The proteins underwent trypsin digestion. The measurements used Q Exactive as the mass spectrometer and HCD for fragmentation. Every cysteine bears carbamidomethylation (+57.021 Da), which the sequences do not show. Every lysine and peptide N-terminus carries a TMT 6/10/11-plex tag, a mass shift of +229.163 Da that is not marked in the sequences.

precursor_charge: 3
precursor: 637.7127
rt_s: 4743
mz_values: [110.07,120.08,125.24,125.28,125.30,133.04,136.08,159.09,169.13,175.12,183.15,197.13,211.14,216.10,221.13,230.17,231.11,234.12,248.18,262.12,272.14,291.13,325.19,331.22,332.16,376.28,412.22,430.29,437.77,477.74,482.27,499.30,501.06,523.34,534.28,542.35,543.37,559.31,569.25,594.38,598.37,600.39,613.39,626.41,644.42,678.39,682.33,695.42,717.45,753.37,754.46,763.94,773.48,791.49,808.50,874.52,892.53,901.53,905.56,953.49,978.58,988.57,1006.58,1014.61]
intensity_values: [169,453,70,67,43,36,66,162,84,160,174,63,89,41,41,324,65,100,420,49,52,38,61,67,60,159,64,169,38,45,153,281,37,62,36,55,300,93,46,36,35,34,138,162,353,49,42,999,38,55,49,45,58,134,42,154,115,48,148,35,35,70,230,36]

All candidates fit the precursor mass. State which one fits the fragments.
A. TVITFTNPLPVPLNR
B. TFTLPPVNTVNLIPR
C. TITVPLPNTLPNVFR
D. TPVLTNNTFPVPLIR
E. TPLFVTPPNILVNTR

Answer: A (TVITFTNPLPVPLNR). The b and y ions that match come to 13 for A, 2 for B, 3 for C, 2 for D and 2 for E.

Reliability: firm
Annotation: imm. F (120.08), int(PV-CO) (169.13), y1+ (175.12), int(PL-CO) (183.15), int(PV) (197.13), int(PL) (211.14), int(TN) (216.10), tag ion (230.17), y2-NH3+ (272.14), int(NPL) (325.19), b1+ (331.22), b2+ (430.29), y4-NH3+ (482.27), y4+ (499.30), b3+ (543.37), y5+ (598.37), b4-H2O+ (626.41), b4+ (644.42), y6-NH3+ (678.39), y6+ (695.42), b5-H2O+ (773.48), b5+ (791.49), y7+ (808.50), b6-H2O+ (874.52), b6+ (892.53), y8+ (905.56), a7+ (978.58), b7-H2O+ (988.57), b7+ (1006.58)